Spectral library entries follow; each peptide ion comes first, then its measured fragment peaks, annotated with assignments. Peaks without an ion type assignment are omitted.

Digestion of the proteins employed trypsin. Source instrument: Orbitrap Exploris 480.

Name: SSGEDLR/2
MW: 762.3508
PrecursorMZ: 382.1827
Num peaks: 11
112.087 28 R-NH3 immonium
147.076 32 a2
157.109 12 y1-H2O
158.092 18 y1-NH3
175.071 15 b2
175.119 100 y1
288.203 50 y2
403.230 14 y3
532.270 14 y4
589.294 87 y5
676.325 23 y6
Estimated probability: 99%

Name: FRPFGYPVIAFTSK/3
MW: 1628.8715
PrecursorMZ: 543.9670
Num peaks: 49
120.081 8 F immonium
129.102 5 y1-H2O
130.086 2 y1-NH3
136.076 34 Y immonium
147.113 5 y1
157.133 2 internal IA-CO
169.133 20 internal PV-CO
185.129 3 internal IA
191.118 1 internal AF-CO
197.128 12 internal PV
213.160 1 internal VI
219.113 2 internal AF
231.113 1 internal FT-H2O
234.145 10 y2
245.129 2 internal PF
249.123 2 internal FT
284.197 2 internal VIA
287.150 8 b2-NH3
302.150 3 internal PFG
304.177 6 b2
310.213 3 internal PVI
317.182 2 y3-H2O
318.145 1 internal GYP
320.158 2 internal AFT
332.196 2 internal IAF
335.193 14 y3
381.249 3 internal PVIA
431.263 3 internal VIAF
464.252 3 y4-H2O
482.261 18 y4
520.302 2 a4
535.287 3 y5-H2O
548.300 2 b4
553.298 31 y5
577.324 6 a5
605.319 48 b5
629.366 1 internal PVIAFT
648.372 4 y6-H2O
666.382 64 y6
740.387 93 a6
751.360 2 b6-NH3
765.450 22 y7
768.382 100 b6
837.441 8 a7
844.489 2 y8-H2O
862.503 36 y8
865.432 14 b7
936.508 17 a8
964.504 17 b8
Estimated probability: 99%